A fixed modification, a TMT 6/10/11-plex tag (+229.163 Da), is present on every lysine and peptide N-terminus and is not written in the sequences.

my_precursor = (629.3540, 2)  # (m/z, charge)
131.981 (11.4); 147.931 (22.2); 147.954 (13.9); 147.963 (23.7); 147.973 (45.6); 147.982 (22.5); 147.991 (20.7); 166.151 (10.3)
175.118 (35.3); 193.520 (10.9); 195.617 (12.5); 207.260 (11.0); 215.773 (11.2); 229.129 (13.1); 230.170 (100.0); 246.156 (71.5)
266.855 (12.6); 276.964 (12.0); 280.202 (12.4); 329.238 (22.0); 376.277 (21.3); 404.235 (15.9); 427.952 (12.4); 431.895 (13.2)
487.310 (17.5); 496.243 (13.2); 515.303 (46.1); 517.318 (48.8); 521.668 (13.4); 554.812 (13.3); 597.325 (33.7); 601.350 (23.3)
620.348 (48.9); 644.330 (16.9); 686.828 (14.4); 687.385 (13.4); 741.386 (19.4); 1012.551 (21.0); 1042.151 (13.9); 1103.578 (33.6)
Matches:
  SSLPPVSDAR [secure, 98%]
Formula: C51[13C]4H93N14[15N]O18 | Precursor error: +0.5 ppm | Explained intensity: 43% | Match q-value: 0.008 | Protein: Wiskott-Aldrich syndrome protein family member (WASF2, A0A8C0RWW1) | Position in protein: 428-437 | Protein's organism: Canis lupus | Residues the ladder does not order: S1-S2, P5-D8
Peak labels:
175.118	y(1)
246.156	y(2)
644.330	y(6)
741.386	y(7)
404.235	b(2)
517.318	b(3)
1012.551	b(8)
229.129	y(2)-NH3
620.348	prec-H2O(2+)
496.243	int PPVSD
230.170	cleaved tag

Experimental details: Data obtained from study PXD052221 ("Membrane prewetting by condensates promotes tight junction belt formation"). Sample: Canis lupus familiaris. Conditions of this sample: strain: MDCK-II. The proteins underwent trypsin digestion. Instrument: Orbitrap Fusion Lumos.